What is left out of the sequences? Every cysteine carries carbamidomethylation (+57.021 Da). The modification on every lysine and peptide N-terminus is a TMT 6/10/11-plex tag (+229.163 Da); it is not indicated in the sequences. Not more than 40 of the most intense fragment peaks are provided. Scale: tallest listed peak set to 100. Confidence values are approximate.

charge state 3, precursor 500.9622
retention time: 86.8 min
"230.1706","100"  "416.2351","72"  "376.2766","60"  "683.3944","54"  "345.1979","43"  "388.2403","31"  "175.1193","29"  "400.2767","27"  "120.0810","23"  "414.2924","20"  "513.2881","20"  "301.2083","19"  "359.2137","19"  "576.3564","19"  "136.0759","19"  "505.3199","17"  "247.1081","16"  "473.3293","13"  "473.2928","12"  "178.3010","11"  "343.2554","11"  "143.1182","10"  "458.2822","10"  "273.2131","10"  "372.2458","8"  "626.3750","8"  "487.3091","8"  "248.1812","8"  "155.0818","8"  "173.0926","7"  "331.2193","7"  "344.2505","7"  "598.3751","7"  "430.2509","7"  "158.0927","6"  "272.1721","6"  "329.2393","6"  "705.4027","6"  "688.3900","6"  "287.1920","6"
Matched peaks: 376.2766 -> y1; 505.3199 -> y2; 576.3564 -> y3; 705.4027 -> y4; 301.2083 -> b1; 416.2351 -> b2; 513.2881 -> b3; 626.3750 -> b4; 683.3944 -> b5; 487.3091 -> y2-H2O; 273.2131 -> a1; 388.2403 -> a2; 598.3751 -> a4; 230.1706 -> intact tag
ID: ADPLGLEAEK
Confidence: 99%
PTMs: only the fixed ones; Chemical formula: C61[13C]8H115N13[15N]2O21; Precursor mass error: +3.1 ppm; Share of listed intensity explained: 55%; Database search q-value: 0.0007; Protein match: Cytosolic 10-formyltetrahydrofolate dehydrogenase (Aldh1l1, Q8R0Y6)

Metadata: Taxonomy: Mus musculus. The sample: material: spinal cord, Triton X-100 insoluble fraction; extract: 0.5% Triton X-100 insoluble fraction. The digestion used trypsin. For these measurements the instrument was Orbitrap Fusion Lumos.